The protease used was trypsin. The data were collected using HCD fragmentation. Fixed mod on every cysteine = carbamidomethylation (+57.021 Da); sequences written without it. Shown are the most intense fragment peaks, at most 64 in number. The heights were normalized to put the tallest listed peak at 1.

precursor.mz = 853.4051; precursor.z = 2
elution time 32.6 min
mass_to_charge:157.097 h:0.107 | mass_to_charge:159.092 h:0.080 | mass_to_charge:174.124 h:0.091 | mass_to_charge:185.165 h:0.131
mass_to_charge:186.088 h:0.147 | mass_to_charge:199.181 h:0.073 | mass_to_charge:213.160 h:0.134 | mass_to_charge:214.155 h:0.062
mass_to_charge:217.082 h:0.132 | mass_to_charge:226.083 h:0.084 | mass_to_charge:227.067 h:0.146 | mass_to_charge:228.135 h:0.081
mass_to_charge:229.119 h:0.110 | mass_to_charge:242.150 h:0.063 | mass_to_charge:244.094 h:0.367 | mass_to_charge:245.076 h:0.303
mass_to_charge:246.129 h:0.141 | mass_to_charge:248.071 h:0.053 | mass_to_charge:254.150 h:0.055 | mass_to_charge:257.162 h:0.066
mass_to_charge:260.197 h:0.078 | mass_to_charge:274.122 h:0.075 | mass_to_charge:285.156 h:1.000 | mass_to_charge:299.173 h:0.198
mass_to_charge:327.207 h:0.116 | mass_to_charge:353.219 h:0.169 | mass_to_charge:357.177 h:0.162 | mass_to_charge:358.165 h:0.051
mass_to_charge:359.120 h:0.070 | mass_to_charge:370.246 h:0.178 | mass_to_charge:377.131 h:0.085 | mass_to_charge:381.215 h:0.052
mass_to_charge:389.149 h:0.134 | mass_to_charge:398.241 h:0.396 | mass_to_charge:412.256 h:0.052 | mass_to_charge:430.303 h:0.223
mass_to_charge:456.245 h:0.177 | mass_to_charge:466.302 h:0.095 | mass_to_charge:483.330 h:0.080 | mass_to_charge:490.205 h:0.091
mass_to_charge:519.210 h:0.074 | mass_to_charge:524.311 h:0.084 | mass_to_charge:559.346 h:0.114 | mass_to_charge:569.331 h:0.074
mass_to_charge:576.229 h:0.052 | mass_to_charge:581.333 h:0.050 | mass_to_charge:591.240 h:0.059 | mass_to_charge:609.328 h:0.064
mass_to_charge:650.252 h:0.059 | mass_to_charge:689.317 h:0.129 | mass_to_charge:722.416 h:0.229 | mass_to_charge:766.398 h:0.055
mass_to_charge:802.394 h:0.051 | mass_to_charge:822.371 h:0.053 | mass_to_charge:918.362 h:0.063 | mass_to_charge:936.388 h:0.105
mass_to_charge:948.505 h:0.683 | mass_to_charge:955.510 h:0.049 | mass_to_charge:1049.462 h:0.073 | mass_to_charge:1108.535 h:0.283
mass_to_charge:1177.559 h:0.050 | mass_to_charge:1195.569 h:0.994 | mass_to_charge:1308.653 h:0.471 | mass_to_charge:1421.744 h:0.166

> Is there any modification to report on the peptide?
None to report.

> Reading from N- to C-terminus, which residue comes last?
That is asparagine (N).

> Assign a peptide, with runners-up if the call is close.
* VLNELGLDTTCIDEN (prob. 99%)

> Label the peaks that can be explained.
  185.165 a2
  213.160 b2
  244.094 y2-18
  245.076 y2-17
  327.207 b3
  359.120 y3-18
  377.131 y3
  456.245 b4
  569.331 b5
  609.328 b6-17
  650.252 y5
  722.416 b7-17
  955.510 b9
Probable co-eluting peptide: VGQLISCPEYEGLIK (2+, m/z 853.45): b2 157.097, y2 260.197, b3 285.156, b4 398.241, y4 430.303, y5 559.346, y8 948.505, y9 1108.535, y10 1195.569, y11 1308.653, y12 1421.744